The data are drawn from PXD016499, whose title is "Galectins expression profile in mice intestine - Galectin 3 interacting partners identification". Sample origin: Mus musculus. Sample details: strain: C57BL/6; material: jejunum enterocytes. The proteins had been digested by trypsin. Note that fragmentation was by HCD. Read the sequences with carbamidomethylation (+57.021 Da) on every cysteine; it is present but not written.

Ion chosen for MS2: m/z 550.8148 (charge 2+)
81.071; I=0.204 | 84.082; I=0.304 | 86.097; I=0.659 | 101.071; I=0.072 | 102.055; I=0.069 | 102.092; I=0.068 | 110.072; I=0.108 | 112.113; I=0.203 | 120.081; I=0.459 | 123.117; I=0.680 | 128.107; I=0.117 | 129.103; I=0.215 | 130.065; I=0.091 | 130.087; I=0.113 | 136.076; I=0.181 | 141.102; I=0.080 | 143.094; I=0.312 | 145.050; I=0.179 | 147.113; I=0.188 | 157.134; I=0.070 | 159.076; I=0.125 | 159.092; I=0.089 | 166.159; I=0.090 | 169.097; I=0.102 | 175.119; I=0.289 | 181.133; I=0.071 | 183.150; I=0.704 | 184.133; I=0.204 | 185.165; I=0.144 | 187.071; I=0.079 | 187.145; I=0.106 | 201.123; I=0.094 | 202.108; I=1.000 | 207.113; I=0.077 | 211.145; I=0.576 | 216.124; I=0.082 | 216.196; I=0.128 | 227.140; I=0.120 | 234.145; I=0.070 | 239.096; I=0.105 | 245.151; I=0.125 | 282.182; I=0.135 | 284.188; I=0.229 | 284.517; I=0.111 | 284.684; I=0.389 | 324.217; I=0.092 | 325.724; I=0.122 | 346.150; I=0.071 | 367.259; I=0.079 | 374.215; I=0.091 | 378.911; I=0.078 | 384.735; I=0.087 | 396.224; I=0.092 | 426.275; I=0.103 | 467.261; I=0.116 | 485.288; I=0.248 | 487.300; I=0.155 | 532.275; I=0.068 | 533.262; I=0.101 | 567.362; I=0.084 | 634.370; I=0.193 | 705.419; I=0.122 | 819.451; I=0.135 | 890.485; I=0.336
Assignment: [Delta:H(2)C(2)]-LAANAFLAQR
Est. probability: 0.85
Modified residues: an acetaldehyde adduct on the N-terminus | Calculated mass: 1099.6138 Da | Explained intensity: 35% | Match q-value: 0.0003 | Precursor neutral mass: 1099.615 Da
Fragment assignments:
81.071; I=0.204 "n/a" | 84.082; I=0.304 "n/a" | 86.097; I=0.659 "imm(L/I)" | 101.071; I=0.072 "imm(Q)" | 102.055; I=0.069 "n/a" | 102.092; I=0.068 "n/a" | 110.072; I=0.108 "n/a" | 112.113; I=0.203 "a(1)" | 120.081; I=0.459 "imm(F)" | 123.117; I=0.680 "n/a" | 128.107; I=0.117 "n/a" | 129.103; I=0.215 "n/a" | 130.065; I=0.091 "n/a" | 130.087; I=0.113 "n/a" | 136.076; I=0.181 "n/a" | 141.102; I=0.080 "n/a" | 143.094; I=0.312 "n/a" | 145.050; I=0.179 "n/a" | 147.113; I=0.188 "n/a" | 157.134; I=0.070 "n/a" | 159.076; I=0.125 "n/a" | 159.092; I=0.089 "n/a" | 166.159; I=0.090 "n/a" | 169.097; I=0.102 "n/a" | 175.119; I=0.289 "y(1)" | 181.133; I=0.071 "n/a" | 183.150; I=0.704 "a(2)" | 184.133; I=0.204 "n/a" | 185.165; I=0.144 "n/a" | 187.071; I=0.079 "n/a" | 187.145; I=0.106 "n/a" | 201.123; I=0.094 "n/a" | 202.108; I=1.000 "n/a" | 207.113; I=0.077 "n/a" | 211.145; I=0.576 "b(2)" | 216.124; I=0.082 "n/a" | 216.196; I=0.128 "n/a" | 227.140; I=0.120 "n/a" | 234.145; I=0.070 "n/a" | 239.096; I=0.105 "n/a" | 245.151; I=0.125 "n/a" | 282.182; I=0.135 "b(3)" | 284.188; I=0.229 "n/a" | 284.517; I=0.111 "n/a" | 284.684; I=0.389 "n/a" | 324.217; I=0.092 "n/a" | 325.724; I=0.122 "n/a" | 346.150; I=0.071 "n/a" | 367.259; I=0.079 "n/a" | 374.215; I=0.091 "y(3)" | 378.911; I=0.078 "n/a" | 384.735; I=0.087 "n/a" | 396.224; I=0.092 "b(4)" | 426.275; I=0.103 "n/a" | 467.261; I=0.116 "b(5)" | 485.288; I=0.248 "n/a" | 487.300; I=0.155 "y(4)" | 532.275; I=0.068 "n/a" | 533.262; I=0.101 "n/a" | 567.362; I=0.084 "n/a" | 634.370; I=0.193 "y(5)" | 705.419; I=0.122 "n/a" | 819.451; I=0.135 "y(7)" | 890.485; I=0.336 "y(8)"